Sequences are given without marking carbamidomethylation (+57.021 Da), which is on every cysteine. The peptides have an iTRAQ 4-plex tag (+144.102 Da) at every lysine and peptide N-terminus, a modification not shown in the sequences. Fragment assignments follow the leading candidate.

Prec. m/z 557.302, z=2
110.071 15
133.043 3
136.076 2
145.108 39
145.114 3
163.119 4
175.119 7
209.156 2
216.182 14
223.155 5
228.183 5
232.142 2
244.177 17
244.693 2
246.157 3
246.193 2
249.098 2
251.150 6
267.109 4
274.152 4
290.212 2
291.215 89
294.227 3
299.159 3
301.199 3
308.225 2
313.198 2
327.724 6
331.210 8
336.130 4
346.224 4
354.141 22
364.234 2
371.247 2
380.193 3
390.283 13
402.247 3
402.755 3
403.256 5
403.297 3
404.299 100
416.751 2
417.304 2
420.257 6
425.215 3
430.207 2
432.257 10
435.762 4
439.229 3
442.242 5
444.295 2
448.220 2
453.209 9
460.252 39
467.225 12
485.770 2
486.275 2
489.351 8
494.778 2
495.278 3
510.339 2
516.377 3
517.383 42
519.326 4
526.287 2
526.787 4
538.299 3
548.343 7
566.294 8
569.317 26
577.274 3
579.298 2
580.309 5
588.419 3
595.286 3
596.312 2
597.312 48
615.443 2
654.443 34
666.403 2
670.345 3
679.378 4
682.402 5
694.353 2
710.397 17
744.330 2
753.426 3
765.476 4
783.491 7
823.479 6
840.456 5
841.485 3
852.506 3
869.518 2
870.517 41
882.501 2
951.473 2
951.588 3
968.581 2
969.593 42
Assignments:
145.11  cleaved tag
246.16  a1
274.15  b1
291.22  y1
402.25  y2-H2O
420.26  y2
430.21  b3-H2O
448.22  b3
519.33  y3
577.27  b4-H2O
595.29  b4
694.35  b5
753.43  y5
840.46  y6
Leading candidate: ESSFVEK, probable, 90%
PTMs: only the fixed ones
Molecular formula: C44[13C]6H80N10[15N]2O16
Observed mass: 1112.589 Da
Residues whose order the peaks leave open: none

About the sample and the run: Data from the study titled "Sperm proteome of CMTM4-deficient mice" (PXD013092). The sample derives from Mus musculus. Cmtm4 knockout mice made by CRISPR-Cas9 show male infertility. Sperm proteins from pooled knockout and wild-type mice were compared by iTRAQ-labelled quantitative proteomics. Proteolysis was carried out with trypsin. The measurements were made on Q Exactive.